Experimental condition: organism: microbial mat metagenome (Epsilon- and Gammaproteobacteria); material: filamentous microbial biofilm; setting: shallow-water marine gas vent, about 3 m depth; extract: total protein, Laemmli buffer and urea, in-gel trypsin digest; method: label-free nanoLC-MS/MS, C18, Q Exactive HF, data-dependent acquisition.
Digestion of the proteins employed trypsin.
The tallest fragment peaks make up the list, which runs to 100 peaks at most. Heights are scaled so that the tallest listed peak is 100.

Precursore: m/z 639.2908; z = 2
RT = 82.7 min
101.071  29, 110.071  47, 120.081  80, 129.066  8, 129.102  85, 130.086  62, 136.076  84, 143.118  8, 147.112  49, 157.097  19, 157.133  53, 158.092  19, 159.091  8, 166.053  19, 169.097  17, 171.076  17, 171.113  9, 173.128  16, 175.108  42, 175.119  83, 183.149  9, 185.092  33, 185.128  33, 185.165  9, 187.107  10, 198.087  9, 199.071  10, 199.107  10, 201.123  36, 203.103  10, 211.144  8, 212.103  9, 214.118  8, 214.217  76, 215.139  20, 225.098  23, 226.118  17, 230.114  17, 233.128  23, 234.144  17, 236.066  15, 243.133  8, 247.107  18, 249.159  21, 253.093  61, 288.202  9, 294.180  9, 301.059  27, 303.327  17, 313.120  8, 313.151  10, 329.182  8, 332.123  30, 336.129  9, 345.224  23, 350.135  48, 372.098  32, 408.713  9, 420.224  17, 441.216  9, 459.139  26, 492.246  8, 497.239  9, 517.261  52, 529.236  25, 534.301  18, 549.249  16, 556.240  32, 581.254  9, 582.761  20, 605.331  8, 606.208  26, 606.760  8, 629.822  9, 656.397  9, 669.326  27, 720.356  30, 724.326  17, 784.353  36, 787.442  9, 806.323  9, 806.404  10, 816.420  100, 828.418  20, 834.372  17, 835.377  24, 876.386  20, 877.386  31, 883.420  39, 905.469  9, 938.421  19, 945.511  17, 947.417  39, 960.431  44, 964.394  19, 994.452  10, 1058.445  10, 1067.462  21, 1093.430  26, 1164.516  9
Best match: TTQYDIDM(+15.99)FK
Match confidence: 0.99
Modifications: oxidation on M8
Theoretical neutral mass: 1276.5646 Da
Precursor error: +1.9 ppm
Order not shown by the fragments: none
Ion assignments: 101.071 immonium Q | 120.081 immonium F | 129.102 y1-18 | 130.086 y1-17 | 136.076 immonium Y | 147.112 y1 | 175.108 a2 | 185.092 b2-18 | 203.103 b2 | 294.180 y2 | 313.151 b3-18 | 441.216 y3 | 492.246 y4-64 | 529.236 y8-18^2 | 556.240 y4 | 605.331 y5-64 | 669.326 y5 | 720.356 y6-64 | 784.353 y6 | 883.420 y7-64 | 947.417 y7 | 1058.445 y8-17 | 1067.462 b9-64